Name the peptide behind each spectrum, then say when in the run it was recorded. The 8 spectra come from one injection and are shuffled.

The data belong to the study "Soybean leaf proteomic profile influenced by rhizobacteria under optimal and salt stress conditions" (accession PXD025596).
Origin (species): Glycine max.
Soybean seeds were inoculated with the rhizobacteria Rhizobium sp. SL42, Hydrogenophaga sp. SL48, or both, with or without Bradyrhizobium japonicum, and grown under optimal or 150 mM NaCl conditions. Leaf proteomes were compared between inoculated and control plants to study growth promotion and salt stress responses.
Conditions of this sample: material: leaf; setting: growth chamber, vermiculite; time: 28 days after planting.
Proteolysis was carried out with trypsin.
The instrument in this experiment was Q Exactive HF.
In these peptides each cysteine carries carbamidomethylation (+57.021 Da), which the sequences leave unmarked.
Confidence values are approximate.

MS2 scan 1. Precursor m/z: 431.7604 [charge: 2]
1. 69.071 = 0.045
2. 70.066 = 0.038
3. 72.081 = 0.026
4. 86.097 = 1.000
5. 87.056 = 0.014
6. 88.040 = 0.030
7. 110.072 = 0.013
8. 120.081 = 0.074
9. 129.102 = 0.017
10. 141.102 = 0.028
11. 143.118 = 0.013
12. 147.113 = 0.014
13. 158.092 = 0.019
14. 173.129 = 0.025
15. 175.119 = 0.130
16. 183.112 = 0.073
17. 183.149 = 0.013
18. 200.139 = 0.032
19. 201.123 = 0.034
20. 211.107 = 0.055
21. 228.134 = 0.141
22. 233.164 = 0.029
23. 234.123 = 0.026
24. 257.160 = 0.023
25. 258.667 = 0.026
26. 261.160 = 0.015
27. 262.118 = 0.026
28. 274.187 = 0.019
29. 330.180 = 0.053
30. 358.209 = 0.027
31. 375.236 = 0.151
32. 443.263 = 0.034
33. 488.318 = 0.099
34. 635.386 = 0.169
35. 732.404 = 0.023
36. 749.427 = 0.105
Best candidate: INFITVR (0.99)
Fragment ions: 86.10 (imm(L/I)) | 635.39 (y5) | 375.24 (y3) | 228.13 (b2) | 175.12 (y1) | 749.43 (y6) | 488.32 (y4) | 120.08 (imm(F)) | 183.11 (TV-H2O internal) | 211.11 (b2-NH3) | 201.12 (TV internal) | 200.14 (a2) | 233.16 (FI-CO internal) | 358.21 (y3-NH3) | 234.12 (NF-CO internal) | 72.08 (imm(V)) | 262.12 (NF internal) | 173.13 (TV-CO internal) | 257.16 (y2-NH3) | 732.40 (y6-NH3) | 158.09 (y1-NH3) | 274.19 (y2) | 261.16 (FI internal) | 87.06 (imm(N))
Recorded at 84.4 min

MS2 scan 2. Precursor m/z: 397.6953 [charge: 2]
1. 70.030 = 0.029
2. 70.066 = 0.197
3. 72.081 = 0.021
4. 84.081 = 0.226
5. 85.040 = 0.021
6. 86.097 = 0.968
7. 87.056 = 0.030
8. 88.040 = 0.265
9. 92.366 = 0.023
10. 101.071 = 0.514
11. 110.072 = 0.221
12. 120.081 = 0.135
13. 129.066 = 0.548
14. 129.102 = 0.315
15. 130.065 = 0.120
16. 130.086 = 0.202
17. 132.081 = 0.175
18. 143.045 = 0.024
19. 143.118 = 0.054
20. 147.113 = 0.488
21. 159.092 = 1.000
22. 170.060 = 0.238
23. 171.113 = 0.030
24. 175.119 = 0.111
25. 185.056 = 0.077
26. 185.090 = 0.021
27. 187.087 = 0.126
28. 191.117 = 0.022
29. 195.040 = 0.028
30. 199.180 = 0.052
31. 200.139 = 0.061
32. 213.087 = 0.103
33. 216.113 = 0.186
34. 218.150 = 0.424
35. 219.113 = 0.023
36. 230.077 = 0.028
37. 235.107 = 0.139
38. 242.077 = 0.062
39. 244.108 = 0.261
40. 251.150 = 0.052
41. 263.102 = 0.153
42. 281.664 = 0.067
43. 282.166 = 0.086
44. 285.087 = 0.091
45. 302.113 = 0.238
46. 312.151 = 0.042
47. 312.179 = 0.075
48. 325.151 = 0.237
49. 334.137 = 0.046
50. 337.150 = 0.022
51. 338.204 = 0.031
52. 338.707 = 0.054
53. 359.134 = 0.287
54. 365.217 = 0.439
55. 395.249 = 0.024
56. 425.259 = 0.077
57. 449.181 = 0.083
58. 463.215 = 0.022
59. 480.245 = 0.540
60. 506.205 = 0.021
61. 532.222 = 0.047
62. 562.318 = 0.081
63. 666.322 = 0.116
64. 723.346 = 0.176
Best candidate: AGWDFAK (0.99)
Fragment ions: 159.09 (imm(W)) | 129.07 (b2) | 480.25 (y4) | 101.07 (a2) | 147.11 (y1) | 365.22 (y3) | 218.15 (y2) | 129.10 (y1-H2O) | 359.13 (GWD internal) | 88.04 (imm(D)) | 244.11 (GW internal) | 302.11 (WD internal) | 325.15 (y5-NH3++) | 84.08 (imm(K-NH3)) | 130.09 (y1-NH3) | 216.11 (GW-CO internal) | 723.35 (y6) | 263.10 (DF internal) | 235.11 (DF-CO internal) | 120.08 (imm(F)) | 666.32 (y5) | 449.18 (WDF internal) | 200.14 (y2-H2O) | 334.14 (DFA internal) | 219.11 (FA internal) | 191.12 (FA-CO internal) | 463.22 (y4-NH3) | 506.21 (GWDF internal)
Recorded at 72.6 min

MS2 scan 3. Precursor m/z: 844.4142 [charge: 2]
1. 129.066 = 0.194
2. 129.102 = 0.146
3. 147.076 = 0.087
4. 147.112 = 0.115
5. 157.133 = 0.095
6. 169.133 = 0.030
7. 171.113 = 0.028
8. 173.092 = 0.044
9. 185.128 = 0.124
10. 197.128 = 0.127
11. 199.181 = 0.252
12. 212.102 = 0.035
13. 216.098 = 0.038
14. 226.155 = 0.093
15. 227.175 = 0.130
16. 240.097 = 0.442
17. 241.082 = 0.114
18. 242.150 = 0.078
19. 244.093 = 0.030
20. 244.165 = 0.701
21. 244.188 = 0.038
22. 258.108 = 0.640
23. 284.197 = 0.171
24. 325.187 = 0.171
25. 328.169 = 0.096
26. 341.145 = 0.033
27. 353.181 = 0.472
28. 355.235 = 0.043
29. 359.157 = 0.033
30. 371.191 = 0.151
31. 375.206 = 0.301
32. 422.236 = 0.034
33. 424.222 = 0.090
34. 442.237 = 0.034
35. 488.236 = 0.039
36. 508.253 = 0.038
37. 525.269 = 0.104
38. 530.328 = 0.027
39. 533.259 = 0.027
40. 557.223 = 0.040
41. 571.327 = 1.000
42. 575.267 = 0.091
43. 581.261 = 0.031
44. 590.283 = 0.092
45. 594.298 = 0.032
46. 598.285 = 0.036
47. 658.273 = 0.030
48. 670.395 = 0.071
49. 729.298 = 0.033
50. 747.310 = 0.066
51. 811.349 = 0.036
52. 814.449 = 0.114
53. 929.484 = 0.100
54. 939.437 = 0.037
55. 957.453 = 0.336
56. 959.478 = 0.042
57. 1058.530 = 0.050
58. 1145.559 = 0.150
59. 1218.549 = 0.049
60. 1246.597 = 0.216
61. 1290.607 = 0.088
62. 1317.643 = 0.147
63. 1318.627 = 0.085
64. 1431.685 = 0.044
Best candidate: EQLATSEDGSVPVMPK (0.99)
Fragment ions: 571.33 (y5) | 244.17 (y2) | 258.11 (b2) | 353.18 (b3-H2O) | 240.10 (b2-H2O) | 375.21 (y3) | 1246.60 (y12) | 371.19 (b3) | 1145.56 (y11) | 1317.64 (y13) | 129.10 (y1-H2O) | 197.13 (VP internal) | 185.13 (LA internal) | 147.11 (y1) | 814.45 (y8) | 241.08 (b2-NH3) | 525.27 (b5-H2O) | 929.48 (y9) | 328.17 (PVM internal) | 157.13 (LA-CO internal) | 226.16 (y2-H2O) | 424.22 (b4-H2O) | 242.15 (QL internal) | 670.40 (y6) | 1058.53 (y10) | 173.09 (AT internal) | 442.24 (b4) | 359.16 (DGSV internal) | 169.13 (VP-CO internal)
Recorded at 76.4 min

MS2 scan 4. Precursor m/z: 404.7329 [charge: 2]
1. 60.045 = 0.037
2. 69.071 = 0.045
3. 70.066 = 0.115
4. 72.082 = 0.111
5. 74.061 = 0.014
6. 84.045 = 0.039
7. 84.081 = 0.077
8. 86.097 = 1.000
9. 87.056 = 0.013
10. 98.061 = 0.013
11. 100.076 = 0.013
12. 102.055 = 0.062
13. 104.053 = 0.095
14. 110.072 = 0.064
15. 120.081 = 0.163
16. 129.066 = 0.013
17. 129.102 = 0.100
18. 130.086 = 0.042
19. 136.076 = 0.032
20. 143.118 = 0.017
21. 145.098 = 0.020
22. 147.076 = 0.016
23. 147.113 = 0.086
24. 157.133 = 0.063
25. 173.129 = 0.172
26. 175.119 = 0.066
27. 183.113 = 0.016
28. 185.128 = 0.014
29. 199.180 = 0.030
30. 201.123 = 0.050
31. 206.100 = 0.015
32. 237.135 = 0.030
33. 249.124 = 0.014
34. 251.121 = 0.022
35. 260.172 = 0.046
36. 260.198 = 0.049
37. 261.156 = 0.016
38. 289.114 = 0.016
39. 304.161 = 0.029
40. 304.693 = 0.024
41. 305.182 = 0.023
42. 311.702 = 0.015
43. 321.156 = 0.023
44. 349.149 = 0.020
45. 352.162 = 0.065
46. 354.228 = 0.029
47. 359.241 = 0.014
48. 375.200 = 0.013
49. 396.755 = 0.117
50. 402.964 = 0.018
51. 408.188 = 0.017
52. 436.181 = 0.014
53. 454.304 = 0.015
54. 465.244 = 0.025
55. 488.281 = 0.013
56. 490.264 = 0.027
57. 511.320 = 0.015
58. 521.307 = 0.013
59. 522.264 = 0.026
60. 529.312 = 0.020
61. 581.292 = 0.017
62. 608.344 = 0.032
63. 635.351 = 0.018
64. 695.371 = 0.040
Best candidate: ISSGGFLK (0.98)
Fragment ions: 86.10 (imm(L/I)) | 173.13 (a2) | 120.08 (imm(F)) | 129.10 (y1-H2O) | 147.11 (y1) | 84.08 (imm(K-NH3)) | 201.12 (b2) | 260.20 (y2) | 130.09 (y1-NH3) | 695.37 (y7) | 60.05 (imm(S)) | 608.34 (y6) | 349.15 (SGGF internal) | 261.16 (y5++) | 289.11 (SSGG internal) | 183.11 (b2-H2O) | 375.20 (GGFL internal) | 521.31 (y5)
Recorded at 64.0 min

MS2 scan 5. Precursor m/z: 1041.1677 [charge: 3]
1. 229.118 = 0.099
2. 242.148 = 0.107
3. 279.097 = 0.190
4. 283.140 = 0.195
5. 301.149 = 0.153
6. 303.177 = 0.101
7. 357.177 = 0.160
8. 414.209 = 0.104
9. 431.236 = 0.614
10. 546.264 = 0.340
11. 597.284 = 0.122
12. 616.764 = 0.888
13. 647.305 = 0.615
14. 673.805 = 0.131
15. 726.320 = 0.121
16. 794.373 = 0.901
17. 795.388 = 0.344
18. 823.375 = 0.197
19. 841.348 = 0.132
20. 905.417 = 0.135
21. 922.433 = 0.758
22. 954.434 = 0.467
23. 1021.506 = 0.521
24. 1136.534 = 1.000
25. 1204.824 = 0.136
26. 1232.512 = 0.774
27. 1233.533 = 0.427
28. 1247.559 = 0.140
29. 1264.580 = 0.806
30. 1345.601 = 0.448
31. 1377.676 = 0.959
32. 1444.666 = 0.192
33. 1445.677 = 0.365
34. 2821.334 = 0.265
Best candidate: AM[+15.9949]AGHIEDLYDLVNSVLQDVQFTDQQR (0.99)
Fragment ions: 1136.53 (y9) | 1377.68 (y11) | 794.37 (y6) | 616.76 (b11++) | 1264.58 (y10) | 1232.51 (b11) | 922.43 (y7) | 647.31 (y5) | 431.24 (y3) | 1021.51 (y8) | 954.43 (b9) | 1345.60 (b12) | 546.26 (y4) | 823.38 (b15++) | 283.14 (b4-CH4SO) | 1444.67 (b13) | 279.10 (YD internal) | 357.18 (LQD internal) | 301.15 (VNS internal) | 1247.56 (y10-NH3) | 905.42 (y7-NH3) | 841.35 (b8) | 597.28 (b6) | 726.32 (b7) | 242.15 (LQ internal) | 414.21 (y3-NH3) | 303.18 (y2) | 229.12 (DL internal)
Recorded at 158.1 min

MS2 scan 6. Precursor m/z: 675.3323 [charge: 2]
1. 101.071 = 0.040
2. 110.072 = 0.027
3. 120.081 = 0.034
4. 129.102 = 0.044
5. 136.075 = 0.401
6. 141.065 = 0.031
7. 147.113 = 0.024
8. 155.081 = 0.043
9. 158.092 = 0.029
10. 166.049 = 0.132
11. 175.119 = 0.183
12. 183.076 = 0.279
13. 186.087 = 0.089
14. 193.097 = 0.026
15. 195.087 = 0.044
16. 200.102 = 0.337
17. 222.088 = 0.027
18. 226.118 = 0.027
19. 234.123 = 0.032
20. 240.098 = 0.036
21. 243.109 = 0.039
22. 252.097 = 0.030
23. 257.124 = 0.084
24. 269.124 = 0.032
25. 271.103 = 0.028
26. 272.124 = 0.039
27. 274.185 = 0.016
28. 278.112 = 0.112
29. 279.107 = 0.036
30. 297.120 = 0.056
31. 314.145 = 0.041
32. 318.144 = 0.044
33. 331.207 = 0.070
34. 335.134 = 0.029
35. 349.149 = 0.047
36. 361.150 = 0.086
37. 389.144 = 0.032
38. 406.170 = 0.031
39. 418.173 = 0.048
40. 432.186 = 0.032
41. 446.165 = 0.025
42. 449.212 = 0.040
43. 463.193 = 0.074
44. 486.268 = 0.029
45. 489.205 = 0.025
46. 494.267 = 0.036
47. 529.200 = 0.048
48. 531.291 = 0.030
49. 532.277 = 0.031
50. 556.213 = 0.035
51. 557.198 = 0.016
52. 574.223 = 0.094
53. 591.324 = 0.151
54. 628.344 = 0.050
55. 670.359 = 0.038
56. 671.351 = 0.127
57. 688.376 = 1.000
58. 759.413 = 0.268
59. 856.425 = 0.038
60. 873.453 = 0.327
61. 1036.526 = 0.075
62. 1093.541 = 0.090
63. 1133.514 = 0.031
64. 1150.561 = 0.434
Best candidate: AQGGYNAPPYGVR (0.99)
Fragment ions: 688.38 (y6) | 1150.56 (y11) | 136.08 (imm(Y)) | 200.10 (b2) | 873.45 (y8) | 183.08 (b2-NH3) | 759.41 (y7) | 175.12 (y1) | 591.32 (y5) | 671.35 (y6-NH3) | 278.11 (YN internal) | 574.22 (b6-NH3) | 1093.54 (y10) | 186.09 (QG internal) | 257.12 (b3) | 1036.53 (y9) | 331.21 (y3) | 297.12 (b4-NH3) | 349.15 (YNA internal) | 318.14 (PYG internal) | 314.15 (b4) | 101.07 (imm(Q)) | 243.11 (QGG internal) | 856.43 (y8-NH3) | 240.10 (b3-NH3) | 494.27 (y4) | 406.17 (QGGY internal) | 158.09 (y1-NH3) | 335.13 (GYN internal) | 274.19 (y2)
Recorded at 59.4 min

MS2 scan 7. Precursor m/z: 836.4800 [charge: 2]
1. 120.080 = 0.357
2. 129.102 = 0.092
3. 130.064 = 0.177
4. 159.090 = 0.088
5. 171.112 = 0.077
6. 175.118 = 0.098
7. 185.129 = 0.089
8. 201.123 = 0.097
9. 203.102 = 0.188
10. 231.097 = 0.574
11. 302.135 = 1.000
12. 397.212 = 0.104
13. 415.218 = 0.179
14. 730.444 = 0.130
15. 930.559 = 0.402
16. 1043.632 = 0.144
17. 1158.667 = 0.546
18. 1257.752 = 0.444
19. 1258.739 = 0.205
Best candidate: TEALVDLTVIEILSR (0.99)
Fragment ions: 302.14 (b3) | 231.10 (b2) | 1158.67 (y10) | 930.56 (y8) | 203.10 (a2) | 415.22 (b4) | 730.44 (y6) | 175.12 (y1) | 201.12 (TV internal) | 185.13 (AL internal)
Recorded at 139.7 min

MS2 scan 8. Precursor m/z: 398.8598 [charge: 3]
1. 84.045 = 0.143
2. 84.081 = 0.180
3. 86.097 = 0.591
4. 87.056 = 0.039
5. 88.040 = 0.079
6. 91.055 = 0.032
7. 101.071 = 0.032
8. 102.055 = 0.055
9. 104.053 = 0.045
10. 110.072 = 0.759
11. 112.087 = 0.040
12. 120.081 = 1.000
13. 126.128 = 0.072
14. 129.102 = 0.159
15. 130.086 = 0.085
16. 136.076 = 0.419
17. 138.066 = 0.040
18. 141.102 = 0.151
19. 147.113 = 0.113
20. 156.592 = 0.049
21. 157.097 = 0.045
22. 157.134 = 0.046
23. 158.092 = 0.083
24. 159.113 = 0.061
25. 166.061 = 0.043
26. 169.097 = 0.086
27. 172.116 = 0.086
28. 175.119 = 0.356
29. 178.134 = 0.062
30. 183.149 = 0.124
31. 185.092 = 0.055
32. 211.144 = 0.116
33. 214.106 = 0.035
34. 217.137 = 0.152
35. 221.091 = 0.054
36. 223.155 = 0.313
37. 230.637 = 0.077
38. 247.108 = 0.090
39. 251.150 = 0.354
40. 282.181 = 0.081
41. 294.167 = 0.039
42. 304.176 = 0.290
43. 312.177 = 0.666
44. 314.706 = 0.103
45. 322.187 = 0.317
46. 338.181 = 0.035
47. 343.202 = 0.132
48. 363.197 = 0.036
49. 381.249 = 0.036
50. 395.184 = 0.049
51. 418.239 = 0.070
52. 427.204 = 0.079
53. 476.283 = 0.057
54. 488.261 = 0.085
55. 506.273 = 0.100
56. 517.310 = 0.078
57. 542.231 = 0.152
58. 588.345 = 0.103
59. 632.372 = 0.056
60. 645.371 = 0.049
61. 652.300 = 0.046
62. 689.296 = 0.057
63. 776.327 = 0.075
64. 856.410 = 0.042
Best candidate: HIAPSFDDHR (0.99)
Fragment ions: 120.08 (imm(F)) | 110.07 (imm(H)) | 312.18 (y2) | 86.10 (imm(L/I)) | 175.12 (y1) | 251.15 (b2) | 322.19 (b3) | 223.16 (a2) | 304.18 (b3-H2O) | 542.23 (y4) | 141.10 (AP-CO internal) | 506.27 (b5) | 169.10 (AP internal) | 488.26 (b5-H2O) | 158.09 (y1-NH3) | 282.18 (IAP internal) | 427.20 (y3) | 88.04 (imm(D)) | 776.33 (y6) | 689.30 (y5) | 185.09 (PS internal) | 156.59 (y2++) | 157.10 (PS-CO internal) | 112.09 (imm(R-NH3)) | 294.17 (y2-H2O) | 214.11 (y3++)
Recorded at 47.5 min